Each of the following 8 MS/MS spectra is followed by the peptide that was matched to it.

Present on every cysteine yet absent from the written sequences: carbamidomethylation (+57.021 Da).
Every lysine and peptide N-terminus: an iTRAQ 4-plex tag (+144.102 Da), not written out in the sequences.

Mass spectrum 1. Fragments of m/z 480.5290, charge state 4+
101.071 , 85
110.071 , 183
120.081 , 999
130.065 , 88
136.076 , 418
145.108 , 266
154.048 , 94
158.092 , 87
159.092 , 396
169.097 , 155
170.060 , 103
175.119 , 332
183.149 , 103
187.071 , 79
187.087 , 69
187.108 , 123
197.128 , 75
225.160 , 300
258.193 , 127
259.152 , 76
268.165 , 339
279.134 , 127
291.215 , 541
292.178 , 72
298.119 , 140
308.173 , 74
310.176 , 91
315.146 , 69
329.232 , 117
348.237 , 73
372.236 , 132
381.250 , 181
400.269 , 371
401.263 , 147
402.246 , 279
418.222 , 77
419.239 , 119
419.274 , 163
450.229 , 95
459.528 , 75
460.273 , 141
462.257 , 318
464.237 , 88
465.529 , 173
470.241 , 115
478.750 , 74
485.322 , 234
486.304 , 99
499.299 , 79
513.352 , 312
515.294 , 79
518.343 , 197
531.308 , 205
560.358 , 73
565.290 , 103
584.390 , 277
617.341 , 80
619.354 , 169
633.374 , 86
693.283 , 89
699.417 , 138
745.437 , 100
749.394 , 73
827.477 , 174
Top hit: LAALADQWQFLVQK
Estimated probability: 99%
Mods: only the fixed ones; Chemical formula: C85[13C]6H143N21[15N]2O22; Precursor mass error: -2.7 ppm; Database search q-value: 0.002; From protein: Spectrin alpha chain, non-erythrocytic 1 (Sptan1, P16546); Position in protein: 1633-1646; Precursor neutral mass: 1918.087 Da; Stretches of unproven order: W8-L11
Identified fragments:
101.071 , 85 "imm(Q)"
110.071 , 183 "unknown"
120.081 , 999 "imm(F)"
130.065 , 88 "unknown"
136.076 , 418 "unknown"
145.108 , 266 "tag ion"
154.048 , 94 "unknown"
158.092 , 87 "unknown"
159.092 , 396 "imm(W)"
169.097 , 155 "unknown"
170.060 , 103 "unknown"
175.119 , 332 "unknown"
183.149 , 103 "unknown"
187.071 , 79 "unknown"
187.087 , 69 "unknown"
187.108 , 123 "unknown"
197.128 , 75 "unknown"
225.160 , 300 "unknown"
258.193 , 127 "b(1)"
259.152 , 76 "unknown"
268.165 , 339 "unknown"
279.134 , 127 "unknown"
291.215 , 541 "y(1)"
292.178 , 72 "unknown"
298.119 , 140 "unknown"
308.173 , 74 "unknown"
310.176 , 91 "unknown"
315.146 , 69 "unknown"
329.232 , 117 "b(2)"
348.237 , 73 "unknown"
372.236 , 132 "unknown"
381.250 , 181 "unknown"
400.269 , 371 "b(3)"
401.263 , 147 "y(2)-H2O"
402.246 , 279 "y(2)-NH3"
418.222 , 77 "unknown"
419.239 , 119 "unknown"
419.274 , 163 "y(2)"
450.229 , 95 "unknown"
459.528 , 75 "unknown"
460.273 , 141 "unknown"
462.257 , 318 "unknown"
464.237 , 88 "unknown"
465.529 , 173 "unknown"
470.241 , 115 "unknown"
478.750 , 74 "unknown"
485.322 , 234 "unknown"
486.304 , 99 "unknown"
499.299 , 79 "unknown"
513.352 , 312 "b(4)"
515.294 , 79 "unknown"
518.343 , 197 "y(3)"
531.308 , 205 "unknown"
560.358 , 73 "unknown"
565.290 , 103 "unknown"
584.390 , 277 "b(5)"
617.341 , 80 "unknown"
619.354 , 169 "unknown"
633.374 , 86 "unknown"
693.283 , 89 "unknown"
699.417 , 138 "b(6)"
745.437 , 100 "unknown"
749.394 , 73 "unknown"
827.477 , 174 "b(7)"

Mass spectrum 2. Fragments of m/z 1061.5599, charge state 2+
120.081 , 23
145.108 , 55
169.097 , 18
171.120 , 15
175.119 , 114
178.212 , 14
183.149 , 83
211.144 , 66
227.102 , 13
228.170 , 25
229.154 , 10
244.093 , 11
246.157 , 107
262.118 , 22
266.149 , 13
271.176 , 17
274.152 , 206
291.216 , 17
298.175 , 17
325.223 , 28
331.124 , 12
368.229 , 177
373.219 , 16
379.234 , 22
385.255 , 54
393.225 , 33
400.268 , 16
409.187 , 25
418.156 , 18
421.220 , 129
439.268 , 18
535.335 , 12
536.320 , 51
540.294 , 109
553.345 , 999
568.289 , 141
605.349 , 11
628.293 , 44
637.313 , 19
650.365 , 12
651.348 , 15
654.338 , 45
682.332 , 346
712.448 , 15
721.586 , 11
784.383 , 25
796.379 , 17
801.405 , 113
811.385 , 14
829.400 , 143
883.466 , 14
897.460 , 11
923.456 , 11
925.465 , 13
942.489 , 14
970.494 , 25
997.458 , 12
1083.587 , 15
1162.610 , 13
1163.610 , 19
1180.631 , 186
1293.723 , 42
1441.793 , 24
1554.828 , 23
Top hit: EFFNFLPLSSQDPAPIR
Estimated probability: 99%
Mods: only the fixed ones; Chemical formula: C97[13C]3H148N23[15N]O27; Precursor mass error: +1.7 ppm; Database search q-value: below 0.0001; From protein: Propionyl-CoA carboxylase beta chain, mitochondrial (Pccb, Q99MN9); Position in protein: 275-291; Precursor neutral mass: 2121.105 Da; Stretches of unproven order: S10-D12, P13-A14, P15-I16
Identified fragments:
120.081 , 23 "imm(F)"
145.108 , 55 "tag ion"
169.097 , 18 "internal PA"
171.120 , 15 "unknown"
175.119 , 114 "y(1)"
178.212 , 14 "unknown"
183.149 , 83 "internal LP-CO"
211.144 , 66 "internal LP"
227.102 , 13 "unknown"
228.170 , 25 "unknown"
229.154 , 10 "unknown"
244.093 , 11 "internal QD"
246.157 , 107 "a(1)"
262.118 , 22 "internal FN"
266.149 , 13 "internal PAP"
271.176 , 17 "y(2)-NH3"
274.152 , 206 "b(1)"
291.216 , 17 "unknown"
298.175 , 17 "internal PLS"
325.223 , 28 "unknown"
331.124 , 12 "internal SQD"
368.229 , 177 "y(3)-NH3"
373.219 , 16 "unknown"
379.234 , 22 "internal PAPI"
385.255 , 54 "y(3)"
393.225 , 33 "a(2)"
400.268 , 16 "unknown"
409.187 , 25 "internal FFN"
418.156 , 18 "internal SSQD"
421.220 , 129 "b(2)"
439.268 , 18 "y(4)-NH3"
535.335 , 12 "unknown"
536.320 , 51 "y(5)-NH3"
540.294 , 109 "a(3)"
553.345 , 999 "y(5)"
568.289 , 141 "b(3)"
605.349 , 11 "unknown"
628.293 , 44 "internal PLSSQD"
637.313 , 19 "unknown"
650.365 , 12 "y(6)-H2O"
651.348 , 15 "y(6)-NH3"
654.338 , 45 "a(4)"
682.332 , 346 "b(4)"
712.448 , 15 "unknown"
721.586 , 11 "unknown"
784.383 , 25 "unknown"
796.379 , 17 "unknown"
801.405 , 113 "a(5)"
811.385 , 14 "b(5)-H2O"
829.400 , 143 "b(5)"
883.466 , 14 "y(8)"
897.460 , 11 "unknown"
923.456 , 11 "unknown"
925.465 , 13 "b(6)-NH3"
942.489 , 14 "b(6)"
970.494 , 25 "y(9)"
997.458 , 12 "unknown"
1083.587 , 15 "y(10)"
1162.610 , 13 "unknown"
1163.610 , 19 "y(11)-NH3"
1180.631 , 186 "y(11)"
1293.723 , 42 "y(12)"
1441.793 , 24 "unknown"
1554.828 , 23 "y(14)"

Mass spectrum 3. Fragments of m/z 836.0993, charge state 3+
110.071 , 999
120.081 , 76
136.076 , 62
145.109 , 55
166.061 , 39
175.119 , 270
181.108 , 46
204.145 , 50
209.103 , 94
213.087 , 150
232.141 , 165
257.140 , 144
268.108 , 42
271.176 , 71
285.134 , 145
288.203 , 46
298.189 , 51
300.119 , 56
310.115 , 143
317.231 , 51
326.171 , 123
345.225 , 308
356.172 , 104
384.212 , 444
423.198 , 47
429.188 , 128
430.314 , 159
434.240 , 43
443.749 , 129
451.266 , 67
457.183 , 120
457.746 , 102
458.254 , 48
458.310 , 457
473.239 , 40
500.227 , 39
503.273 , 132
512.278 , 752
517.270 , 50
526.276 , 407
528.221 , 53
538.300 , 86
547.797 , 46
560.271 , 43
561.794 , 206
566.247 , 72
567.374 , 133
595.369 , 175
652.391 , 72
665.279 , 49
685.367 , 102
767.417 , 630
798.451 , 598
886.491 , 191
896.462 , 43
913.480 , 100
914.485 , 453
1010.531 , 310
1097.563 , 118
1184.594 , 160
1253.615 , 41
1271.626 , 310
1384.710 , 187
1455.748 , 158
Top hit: SLLHGDFHALSSSPDLFSYIR
Estimated probability: 99%
Mods: only the fixed ones; Chemical formula: C112[13C]3H172N29[15N]O33; Precursor mass error: -0.5 ppm; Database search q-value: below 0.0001; From protein: Amino acid transporter heavy chain SLC3A2 (Slc3a2, P10852); Position in protein: 428-448; Precursor neutral mass: 2505.276 Da; Stretches of unproven order: none
Identified fragments:
110.071 , 999 "imm(H)"
120.081 , 76 "imm(F)"
136.076 , 62 "imm(Y)"
145.109 , 55 "tag ion"
166.061 , 39 "unknown"
175.119 , 270 "y(1)"
181.108 , 46 "internal HA-CO"
204.145 , 50 "a(1)"
209.103 , 94 "internal HA"
213.087 , 150 "internal PD"
232.141 , 165 "b(1)"
257.140 , 144 "internal FH-CO"
268.108 , 42 "unknown"
271.176 , 71 "y(2)-NH3"
285.134 , 145 "internal FH"
288.203 , 46 "y(2)"
298.189 , 51 "b(4) 2+"
300.119 , 56 "internal SPD"
310.115 , 143 "internal HGD"
317.231 , 51 "a(2)"
326.171 , 123 "internal PDL"
345.225 , 308 "b(2)"
356.172 , 104 "internal FHA"
384.212 , 444 "b(6) 2+"
423.198 , 47 "internal LHGD"
429.188 , 128 "unknown"
430.314 , 159 "a(3)"
434.240 , 43 "y(3)-NH3"
443.749 , 129 "unknown"
451.266 , 67 "y(3)"
457.183 , 120 "internal HGDF"
457.746 , 102 "b(7) 2+"
458.254 , 48 "unknown"
458.310 , 457 "b(3)"
473.239 , 40 "internal PDLF"
500.227 , 39 "unknown"
503.273 , 132 "unknown"
512.278 , 752 "unknown"
517.270 , 50 "b(8)-H2O 2+"
526.276 , 407 "b(8) 2+"
528.221 , 53 "unknown"
538.300 , 86 "y(4)"
547.797 , 46 "unknown"
560.271 , 43 "internal PDLFS"
561.794 , 206 "b(9) 2+"
566.247 , 72 "unknown"
567.374 , 133 "a(4)"
595.369 , 175 "b(4)"
652.391 , 72 "b(5)"
665.279 , 49 "unknown"
685.367 , 102 "y(5)"
767.417 , 630 "b(6)"
798.451 , 598 "y(6)"
886.491 , 191 "a(7)"
896.462 , 43 "unknown"
913.480 , 100 "y(7)"
914.485 , 453 "b(7)"
1010.531 , 310 "y(8)"
1097.563 , 118 "y(9)"
1184.594 , 160 "y(10)"
1253.615 , 41 "y(11)-H2O"
1271.626 , 310 "y(11)"
1384.710 , 187 "y(12)"
1455.748 , 158 "y(13)"

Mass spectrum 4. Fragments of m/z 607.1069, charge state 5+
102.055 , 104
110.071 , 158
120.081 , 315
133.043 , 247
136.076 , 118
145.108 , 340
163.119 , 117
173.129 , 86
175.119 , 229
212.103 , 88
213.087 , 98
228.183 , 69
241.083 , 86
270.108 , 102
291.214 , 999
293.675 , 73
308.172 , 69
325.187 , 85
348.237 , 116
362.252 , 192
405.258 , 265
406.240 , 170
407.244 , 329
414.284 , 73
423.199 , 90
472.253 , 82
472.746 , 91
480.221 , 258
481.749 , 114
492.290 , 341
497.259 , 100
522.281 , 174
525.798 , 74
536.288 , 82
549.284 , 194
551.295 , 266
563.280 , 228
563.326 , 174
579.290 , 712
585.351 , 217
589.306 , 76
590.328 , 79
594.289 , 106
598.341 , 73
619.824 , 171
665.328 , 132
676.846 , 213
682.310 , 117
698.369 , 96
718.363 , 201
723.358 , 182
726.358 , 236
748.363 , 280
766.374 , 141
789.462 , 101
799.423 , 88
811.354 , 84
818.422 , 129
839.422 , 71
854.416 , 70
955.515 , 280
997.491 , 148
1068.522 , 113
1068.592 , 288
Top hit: TNHIGHTGYLNTVTVSPDGSLCASGGK
Estimated probability: 90%
Mods: only the fixed ones; Chemical formula: C123[13C]6H207N37[15N]2O43S; Precursor mass error: -3.0 ppm; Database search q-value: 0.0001; From protein: Small ribosomal subunit protein RACK1 (Rack1, P68040); Position in protein: 186-212; Precursor neutral mass: 3030.498 Da; Stretches of unproven order: T1-H3, I4-G8, T12-L21
Identified fragments:
102.055 , 104 "unknown"
110.071 , 158 "imm(H)"
120.081 , 315 "unknown"
133.043 , 247 "imm(C(cam))"
136.076 , 118 "imm(Y)"
145.108 , 340 "tag ion"
163.119 , 117 "unknown"
173.129 , 86 "unknown"
175.119 , 229 "unknown"
212.103 , 88 "unknown"
213.087 , 98 "unknown"
228.183 , 69 "unknown"
241.083 , 86 "unknown"
270.108 , 102 "internal PDG"
291.214 , 999 "y(1)"
293.675 , 73 "unknown"
308.172 , 69 "internal HIG"
325.187 , 85 "unknown"
348.237 , 116 "y(2)"
362.252 , 192 "unknown"
405.258 , 265 "y(3)"
406.240 , 170 "unknown"
407.244 , 329 "unknown"
414.284 , 73 "unknown"
423.199 , 90 "unknown"
472.253 , 82 "unknown"
472.746 , 91 "b(8)-H2O 2+"
480.221 , 258 "unknown"
481.749 , 114 "b(8) 2+"
492.290 , 341 "y(4)"
497.259 , 100 "b(3)"
522.281 , 174 "unknown"
525.798 , 74 "unknown"
536.288 , 82 "unknown"
549.284 , 194 "unknown"
551.295 , 266 "unknown"
563.280 , 228 "b(9) 2+"
563.326 , 174 "y(5)"
579.290 , 712 "unknown"
585.351 , 217 "unknown"
589.306 , 76 "unknown"
590.328 , 79 "unknown"
594.289 , 106 "unknown"
598.341 , 73 "unknown"
619.824 , 171 "b(10) 2+"
665.328 , 132 "unknown"
676.846 , 213 "b(11) 2+"
682.310 , 117 "unknown"
698.369 , 96 "unknown"
718.363 , 201 "b(12)-H2O 2+"
723.358 , 182 "y(6)"
726.358 , 236 "unknown"
748.363 , 280 "unknown"
766.374 , 141 "unknown"
789.462 , 101 "unknown"
799.423 , 88 "unknown"
811.354 , 84 "unknown"
818.422 , 129 "unknown"
839.422 , 71 "unknown"
854.416 , 70 "unknown"
955.515 , 280 "unknown"
997.491 , 148 "unknown"
1068.522 , 113 "unknown"
1068.592 , 288 "unknown"

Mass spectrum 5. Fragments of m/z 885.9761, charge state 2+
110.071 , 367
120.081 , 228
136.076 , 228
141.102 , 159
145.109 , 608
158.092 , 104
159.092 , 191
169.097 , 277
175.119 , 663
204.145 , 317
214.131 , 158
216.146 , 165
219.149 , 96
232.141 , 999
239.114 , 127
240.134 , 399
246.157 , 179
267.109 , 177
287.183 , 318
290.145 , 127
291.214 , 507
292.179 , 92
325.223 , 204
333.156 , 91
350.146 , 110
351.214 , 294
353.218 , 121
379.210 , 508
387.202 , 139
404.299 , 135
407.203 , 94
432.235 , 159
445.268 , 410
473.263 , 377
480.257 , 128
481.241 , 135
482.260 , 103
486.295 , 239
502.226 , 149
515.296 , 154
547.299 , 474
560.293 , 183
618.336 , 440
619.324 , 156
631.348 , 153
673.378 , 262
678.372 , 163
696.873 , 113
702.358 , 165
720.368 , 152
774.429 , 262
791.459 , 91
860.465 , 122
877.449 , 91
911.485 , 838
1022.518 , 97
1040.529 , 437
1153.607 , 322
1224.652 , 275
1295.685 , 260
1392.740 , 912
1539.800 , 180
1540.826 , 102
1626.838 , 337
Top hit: SFPAAIEHTIQWAR
Estimated probability: 99%
Mods: only the fixed ones; Chemical formula: C79[13C]3H123N22[15N]O21; Precursor mass error: +2.3 ppm; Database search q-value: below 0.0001; From protein: Ubiquitin-like modifier-activating enzyme 6 (Uba6, Q8C7R4); Position in protein: 629-642; Precursor neutral mass: 1769.938 Da; Stretches of unproven order: none
Identified fragments:
110.071 , 367 "imm(H)"
120.081 , 228 "imm(F)"
136.076 , 228 "unknown"
141.102 , 159 "internal PA-CO"
145.109 , 608 "tag ion"
158.092 , 104 "y(1)-NH3"
159.092 , 191 "imm(W)"
169.097 , 277 "internal PA"
175.119 , 663 "y(1)"
204.145 , 317 "a(1)"
214.131 , 158 "unknown"
216.146 , 165 "unknown"
219.149 , 96 "unknown"
232.141 , 999 "b(1)"
239.114 , 127 "internal HT"
240.134 , 399 "internal PAA"
246.157 , 179 "y(2)"
267.109 , 177 "internal EH"
287.183 , 318 "unknown"
290.145 , 127 "unknown"
291.214 , 507 "unknown"
292.179 , 92 "unknown"
325.223 , 204 "unknown"
333.156 , 91 "unknown"
350.146 , 110 "unknown"
351.214 , 294 "a(2)"
353.218 , 121 "internal PAAI"
379.210 , 508 "b(2)"
387.202 , 139 "internal FPAA"
404.299 , 135 "unknown"
407.203 , 94 "unknown"
432.235 , 159 "y(3)"
445.268 , 410 "unknown"
473.263 , 377 "unknown"
480.257 , 128 "internal HTIQ"
481.241 , 135 "internal IEHT"
482.260 , 103 "internal PAAIE"
486.295 , 239 "unknown"
502.226 , 149 "unknown"
515.296 , 154 "unknown"
547.299 , 474 "b(4)"
560.293 , 183 "y(4)"
618.336 , 440 "b(5)"
619.324 , 156 "internal PAAIEH"
631.348 , 153 "unknown"
673.378 , 262 "y(5)"
678.372 , 163 "unknown"
696.873 , 113 "y(12) 2+"
702.358 , 165 "unknown"
720.368 , 152 "unknown"
774.429 , 262 "y(6)"
791.459 , 91 "unknown"
860.465 , 122 "b(7)"
877.449 , 91 "unknown"
911.485 , 838 "y(7)"
1022.518 , 97 "y(8)-H2O"
1040.529 , 437 "y(8)"
1153.607 , 322 "y(9)"
1224.652 , 275 "y(10)"
1295.685 , 260 "y(11)"
1392.740 , 912 "y(12)"
1539.800 , 180 "y(13)"
1540.826 , 102 "unknown"
1626.838 , 337 "unknown"

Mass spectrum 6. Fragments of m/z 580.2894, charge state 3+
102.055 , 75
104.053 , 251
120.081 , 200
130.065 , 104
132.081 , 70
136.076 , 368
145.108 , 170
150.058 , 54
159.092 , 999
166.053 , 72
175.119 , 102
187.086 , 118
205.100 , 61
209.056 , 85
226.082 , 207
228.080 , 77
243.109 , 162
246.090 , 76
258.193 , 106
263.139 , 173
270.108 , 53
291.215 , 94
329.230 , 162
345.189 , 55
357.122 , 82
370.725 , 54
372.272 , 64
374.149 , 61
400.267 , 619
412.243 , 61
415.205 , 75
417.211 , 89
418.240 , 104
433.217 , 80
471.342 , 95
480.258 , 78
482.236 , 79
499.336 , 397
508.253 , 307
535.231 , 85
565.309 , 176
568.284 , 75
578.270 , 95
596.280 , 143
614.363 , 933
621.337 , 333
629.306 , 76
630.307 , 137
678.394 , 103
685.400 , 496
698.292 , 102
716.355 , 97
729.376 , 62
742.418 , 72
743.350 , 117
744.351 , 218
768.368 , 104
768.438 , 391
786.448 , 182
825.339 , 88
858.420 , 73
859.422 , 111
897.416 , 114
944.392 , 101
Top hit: EM[Oxidation]NYYTVLFGVSR
Estimated probability: 90%
Mods: oxidation on M2; Chemical formula: C76[13C]3H119N18[15N]O23S; Precursor mass error: -3.1 ppm; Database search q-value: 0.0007; Precursor neutral mass: 1737.846 Da; Stretches of unproven order: E1-N3, Y5-V7, G10-S12
Identified fragments:
102.055 , 75 "imm(E)"
104.053 , 251 "imm(M)"
120.081 , 200 "imm(F)"
130.065 , 104 "unknown"
132.081 , 70 "unknown"
136.076 , 368 "imm(Y)"
145.108 , 170 "tag ion"
150.058 , 54 "unknown"
159.092 , 999 "unknown"
166.053 , 72 "unknown"
175.119 , 102 "y(1)"
187.086 , 118 "unknown"
205.100 , 61 "unknown"
209.056 , 85 "unknown"
226.082 , 207 "unknown"
228.080 , 77 "unknown"
243.109 , 162 "unknown"
246.090 , 76 "unknown"
258.193 , 106 "unknown"
263.139 , 173 "unknown"
270.108 , 53 "unknown"
291.215 , 94 "unknown"
329.230 , 162 "unknown"
345.189 , 55 "unknown"
357.122 , 82 "unknown"
370.725 , 54 "unknown"
372.272 , 64 "unknown"
374.149 , 61 "unknown"
400.267 , 619 "unknown"
412.243 , 61 "unknown"
415.205 , 75 "unknown"
417.211 , 89 "unknown"
418.240 , 104 "y(4)"
433.217 , 80 "unknown"
471.342 , 95 "unknown"
480.258 , 78 "unknown"
482.236 , 79 "unknown"
499.336 , 397 "unknown"
508.253 , 307 "unknown"
535.231 , 85 "b(3)"
565.309 , 176 "y(5)"
568.284 , 75 "unknown"
578.270 , 95 "unknown"
596.280 , 143 "unknown"
614.363 , 933 "unknown"
621.337 , 333 "unknown"
629.306 , 76 "unknown"
630.307 , 137 "unknown"
678.394 , 103 "y(6)"
685.400 , 496 "unknown"
698.292 , 102 "b(4)"
716.355 , 97 "unknown"
729.376 , 62 "unknown"
742.418 , 72 "unknown"
743.350 , 117 "unknown"
744.351 , 218 "unknown"
768.368 , 104 "unknown"
768.438 , 391 "unknown"
786.448 , 182 "unknown"
825.339 , 88 "unknown"
858.420 , 73 "unknown"
859.422 , 111 "unknown"
897.416 , 114 "unknown"
944.392 , 101 "b(6)-H2O"

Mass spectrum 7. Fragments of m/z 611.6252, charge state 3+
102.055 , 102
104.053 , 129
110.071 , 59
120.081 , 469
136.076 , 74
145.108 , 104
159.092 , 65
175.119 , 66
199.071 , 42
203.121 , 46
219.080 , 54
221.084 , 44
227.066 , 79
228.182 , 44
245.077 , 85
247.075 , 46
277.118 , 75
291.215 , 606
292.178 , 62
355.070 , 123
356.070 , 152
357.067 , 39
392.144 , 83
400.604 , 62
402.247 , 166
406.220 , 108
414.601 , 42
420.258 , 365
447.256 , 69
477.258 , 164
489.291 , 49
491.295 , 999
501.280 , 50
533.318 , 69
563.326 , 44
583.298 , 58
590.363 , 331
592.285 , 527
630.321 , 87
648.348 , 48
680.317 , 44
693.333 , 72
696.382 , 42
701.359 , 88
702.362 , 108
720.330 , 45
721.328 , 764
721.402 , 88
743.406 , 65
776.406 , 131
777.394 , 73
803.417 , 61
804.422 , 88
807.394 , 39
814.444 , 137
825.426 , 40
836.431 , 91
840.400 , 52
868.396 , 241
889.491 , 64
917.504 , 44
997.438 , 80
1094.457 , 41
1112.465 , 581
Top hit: FNADEFEDMVAEK
Estimated probability: 99%
Mods: only the fixed ones; Chemical formula: C75[13C]6H121N17[15N]2O27S; Precursor mass error: -0.2 ppm; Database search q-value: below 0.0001; Precursor neutral mass: 1831.854 Da; Stretches of unproven order: none
Identified fragments:
102.055 , 102 "imm(E)"
104.053 , 129 "imm(M)"
110.071 , 59 "unknown"
120.081 , 469 "imm(F)"
136.076 , 74 "unknown"
145.108 , 104 "tag ion"
159.092 , 65 "unknown"
175.119 , 66 "unknown"
199.071 , 42 "unknown"
203.121 , 46 "unknown"
219.080 , 54 "internal DM-CO"
221.084 , 44 "unknown"
227.066 , 79 "internal DE-H2O"
228.182 , 44 "unknown"
245.077 , 85 "internal DE"
247.075 , 46 "internal DM"
277.118 , 75 "internal EF"
291.215 , 606 "y(1)"
292.178 , 62 "b(1)"
355.070 , 123 "unknown"
356.070 , 152 "unknown"
357.067 , 39 "unknown"
392.144 , 83 "internal DEF"
400.604 , 62 "unknown"
402.247 , 166 "y(2)-H2O"
406.220 , 108 "b(2)"
414.601 , 42 "unknown"
420.258 , 365 "y(2)"
447.256 , 69 "unknown"
477.258 , 164 "b(3)"
489.291 , 49 "unknown"
491.295 , 999 "y(3)"
501.280 , 50 "unknown"
533.318 , 69 "unknown"
563.326 , 44 "unknown"
583.298 , 58 "unknown"
590.363 , 331 "y(4)"
592.285 , 527 "b(4)"
630.321 , 87 "unknown"
648.348 , 48 "unknown"
680.317 , 44 "unknown"
693.333 , 72 "a(5)"
696.382 , 42 "unknown"
701.359 , 88 "unknown"
702.362 , 108 "unknown"
720.330 , 45 "unknown"
721.328 , 764 "b(5)"
721.402 , 88 "y(5)"
743.406 , 65 "unknown"
776.406 , 131 "unknown"
777.394 , 73 "unknown"
803.417 , 61 "unknown"
804.422 , 88 "unknown"
807.394 , 39 "unknown"
814.444 , 137 "unknown"
825.426 , 40 "unknown"
836.431 , 91 "y(6)"
840.400 , 52 "a(6)"
868.396 , 241 "b(6)"
889.491 , 64 "unknown"
917.504 , 44 "unknown"
997.438 , 80 "b(7)"
1094.457 , 41 "b(8)-H2O"
1112.465 , 581 "b(8)"

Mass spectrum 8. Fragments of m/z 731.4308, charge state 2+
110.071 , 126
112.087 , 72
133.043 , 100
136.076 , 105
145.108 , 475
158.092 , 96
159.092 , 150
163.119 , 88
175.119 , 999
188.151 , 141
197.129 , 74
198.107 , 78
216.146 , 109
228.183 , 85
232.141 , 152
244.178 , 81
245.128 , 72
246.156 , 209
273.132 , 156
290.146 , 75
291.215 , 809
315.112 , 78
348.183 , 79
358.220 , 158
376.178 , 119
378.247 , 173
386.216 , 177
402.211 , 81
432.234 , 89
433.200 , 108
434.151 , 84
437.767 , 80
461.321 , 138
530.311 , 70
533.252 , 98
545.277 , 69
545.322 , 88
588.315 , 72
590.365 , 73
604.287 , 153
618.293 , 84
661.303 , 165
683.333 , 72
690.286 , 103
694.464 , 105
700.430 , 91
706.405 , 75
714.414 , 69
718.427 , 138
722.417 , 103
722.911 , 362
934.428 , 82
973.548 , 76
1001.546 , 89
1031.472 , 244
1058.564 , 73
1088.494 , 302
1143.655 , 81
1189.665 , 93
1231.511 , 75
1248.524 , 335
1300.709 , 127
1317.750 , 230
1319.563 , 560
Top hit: RDELTLEGIK
Estimated probability: 99%
Mods: only the fixed ones; Chemical formula: C58[13C]6H112N16[15N]2O20; Precursor mass error: +1.9 ppm; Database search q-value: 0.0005; Precursor neutral mass: 1460.847 Da; Stretches of unproven order: R1-E3, L4-L6
Identified fragments:
110.071 , 126 "unknown"
112.087 , 72 "imm(R-NH3)"
133.043 , 100 "unknown"
136.076 , 105 "unknown"
145.108 , 475 "tag ion"
158.092 , 96 "unknown"
159.092 , 150 "unknown"
163.119 , 88 "unknown"
175.119 , 999 "unknown"
188.151 , 141 "unknown"
197.129 , 74 "unknown"
198.107 , 78 "unknown"
216.146 , 109 "unknown"
228.183 , 85 "unknown"
232.141 , 152 "unknown"
244.178 , 81 "unknown"
245.128 , 72 "unknown"
246.156 , 209 "unknown"
273.132 , 156 "unknown"
290.146 , 75 "unknown"
291.215 , 809 "y(1)"
315.112 , 78 "unknown"
348.183 , 79 "unknown"
358.220 , 158 "unknown"
376.178 , 119 "unknown"
378.247 , 173 "unknown"
386.216 , 177 "unknown"
402.211 , 81 "unknown"
432.234 , 89 "unknown"
433.200 , 108 "unknown"
434.151 , 84 "unknown"
437.767 , 80 "unknown"
461.321 , 138 "y(3)"
530.311 , 70 "unknown"
533.252 , 98 "unknown"
545.277 , 69 "b(3)"
545.322 , 88 "unknown"
588.315 , 72 "unknown"
590.365 , 73 "y(4)"
604.287 , 153 "unknown"
618.293 , 84 "unknown"
661.303 , 165 "unknown"
683.333 , 72 "unknown"
690.286 , 103 "unknown"
694.464 , 105 "unknown"
700.430 , 91 "unknown"
706.405 , 75 "unknown"
714.414 , 69 "unknown"
718.427 , 138 "unknown"
722.417 , 103 "p-H2O 2+"
722.911 , 362 "p-NH3 2+"
934.428 , 82 "unknown"
973.548 , 76 "a(7)"
1001.546 , 89 "b(7)"
1031.472 , 244 "unknown"
1058.564 , 73 "b(8)"
1088.494 , 302 "unknown"
1143.655 , 81 "unknown"
1189.665 , 93 "unknown"
1231.511 , 75 "unknown"
1248.524 , 335 "unknown"
1300.709 , 127 "unknown"
1317.750 , 230 "unknown"
1319.563 , 560 "unknown"

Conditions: The analysed material came from Mus musculus. Recorded for this sample: material: sperm; itraq mix: Cmtm4 knockout and wild type. Protease for the digest: trypsin. Acquired on Q Exactive.